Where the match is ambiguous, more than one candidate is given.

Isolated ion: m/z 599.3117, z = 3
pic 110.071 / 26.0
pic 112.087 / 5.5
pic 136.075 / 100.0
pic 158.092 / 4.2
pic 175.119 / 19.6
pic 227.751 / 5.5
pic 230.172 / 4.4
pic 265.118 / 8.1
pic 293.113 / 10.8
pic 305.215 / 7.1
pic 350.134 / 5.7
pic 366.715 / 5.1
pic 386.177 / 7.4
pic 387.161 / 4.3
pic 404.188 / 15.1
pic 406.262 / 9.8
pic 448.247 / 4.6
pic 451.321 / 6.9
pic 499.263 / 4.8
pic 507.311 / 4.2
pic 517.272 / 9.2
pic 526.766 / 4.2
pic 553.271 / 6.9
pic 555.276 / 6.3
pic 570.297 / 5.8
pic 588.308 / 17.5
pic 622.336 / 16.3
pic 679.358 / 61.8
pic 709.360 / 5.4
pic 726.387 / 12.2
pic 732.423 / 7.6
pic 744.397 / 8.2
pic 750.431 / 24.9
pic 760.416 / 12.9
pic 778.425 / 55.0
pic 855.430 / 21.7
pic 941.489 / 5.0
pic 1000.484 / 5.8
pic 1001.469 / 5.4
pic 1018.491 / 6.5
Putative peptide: (+304.21)-TTDGVYE(-18.01)GVAIGGDR
Reliability: leaning, 80%
Labelled peaks:
112.087 → imm. R-NH3
136.075 → imm. Y
158.092 → y1-NH3
175.119 → y1
305.215 → whole tag
386.177 → y4-H2O
387.161 → y4-NH3
404.188 → y4
406.262 → b1
499.263 → y5-H2O
507.311 → b2
517.272 → y5
570.297 → y6-H2O
588.308 → y6
622.336 → b3
679.358 → b4
726.387 → y8-H2O
744.397 → y8
750.431 → a5
760.416 → b5-H2O
778.425 → b5
855.430 → y9
941.489 → b6
1000.484 → y10-H2O
1001.469 → y10-NH3
1018.491 → y10

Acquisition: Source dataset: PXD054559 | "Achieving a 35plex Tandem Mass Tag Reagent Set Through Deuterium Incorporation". The material is from Homo sapiens. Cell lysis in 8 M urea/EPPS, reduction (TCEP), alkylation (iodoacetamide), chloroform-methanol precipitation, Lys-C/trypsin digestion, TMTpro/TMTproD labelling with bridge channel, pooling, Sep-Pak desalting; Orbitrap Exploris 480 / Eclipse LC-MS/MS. Conditions of this sample: material: cells. Protein digestion was performed with trypsin. The method of fragmentation was HCD.